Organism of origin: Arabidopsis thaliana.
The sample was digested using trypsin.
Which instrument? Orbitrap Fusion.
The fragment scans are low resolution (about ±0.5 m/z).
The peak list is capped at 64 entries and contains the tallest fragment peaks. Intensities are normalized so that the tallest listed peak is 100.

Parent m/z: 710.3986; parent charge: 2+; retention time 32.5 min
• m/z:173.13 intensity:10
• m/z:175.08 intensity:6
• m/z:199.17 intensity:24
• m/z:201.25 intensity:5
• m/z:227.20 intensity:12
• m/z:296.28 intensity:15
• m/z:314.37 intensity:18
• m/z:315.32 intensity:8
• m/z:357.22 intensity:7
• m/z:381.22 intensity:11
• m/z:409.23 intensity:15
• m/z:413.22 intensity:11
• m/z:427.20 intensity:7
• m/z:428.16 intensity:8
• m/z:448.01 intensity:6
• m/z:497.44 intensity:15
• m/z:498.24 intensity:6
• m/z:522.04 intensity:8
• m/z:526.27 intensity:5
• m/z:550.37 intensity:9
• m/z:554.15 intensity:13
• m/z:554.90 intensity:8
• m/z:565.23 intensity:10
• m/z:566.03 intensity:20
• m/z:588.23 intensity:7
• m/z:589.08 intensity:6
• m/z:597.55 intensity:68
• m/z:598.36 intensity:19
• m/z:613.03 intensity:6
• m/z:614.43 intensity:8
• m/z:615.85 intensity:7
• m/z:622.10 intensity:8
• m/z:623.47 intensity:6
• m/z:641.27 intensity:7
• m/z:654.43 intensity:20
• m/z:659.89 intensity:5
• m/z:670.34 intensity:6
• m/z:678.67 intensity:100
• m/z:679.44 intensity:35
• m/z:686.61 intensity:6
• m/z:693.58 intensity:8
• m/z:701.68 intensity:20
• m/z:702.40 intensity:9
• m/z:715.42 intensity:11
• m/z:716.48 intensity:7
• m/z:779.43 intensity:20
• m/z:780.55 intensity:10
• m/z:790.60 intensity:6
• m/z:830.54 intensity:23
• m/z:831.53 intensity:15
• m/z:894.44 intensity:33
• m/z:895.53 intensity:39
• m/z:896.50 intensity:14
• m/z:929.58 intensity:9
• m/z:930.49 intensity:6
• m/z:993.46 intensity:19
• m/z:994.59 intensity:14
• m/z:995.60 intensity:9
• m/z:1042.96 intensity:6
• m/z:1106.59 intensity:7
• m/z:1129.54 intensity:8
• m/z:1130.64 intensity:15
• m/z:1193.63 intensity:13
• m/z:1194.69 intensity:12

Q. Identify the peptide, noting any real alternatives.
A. LLSLVDTKEVM(+15.99)R
P(correct): 0.99
Also possible: nothing close

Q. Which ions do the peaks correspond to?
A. {"175.08": "y1", "199.17": "a2", "227.20": "b2", "296.28": "b3-18", "314.37": "b3", "381.22": "y6-18^2", "409.23": "b4-18", "497.44": "y8^2", "526.27": "b5", "550.37": "y4", "597.55": "y10^2", "641.27": "b6", "701.68": "precursor-18^2", "779.43": "y6", "780.55": "y6 M+1", "894.44": "y7", "993.46": "y8", "994.59": "y8 M+1", "1106.59": "y9", "1193.63": "y10", "1194.69": "y10 M+1"}

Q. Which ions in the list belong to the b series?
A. b2, b3, b5 and b6.

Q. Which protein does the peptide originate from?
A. MACPF domain-containing protein NSL1 (NSL1, Q9SGN6), residues 560 to 571 (shared; other genes: 1).

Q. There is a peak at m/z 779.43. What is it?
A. m/z 779.43 is due to y6, that is, the last 6 residues (TKEVMR), charge 1+.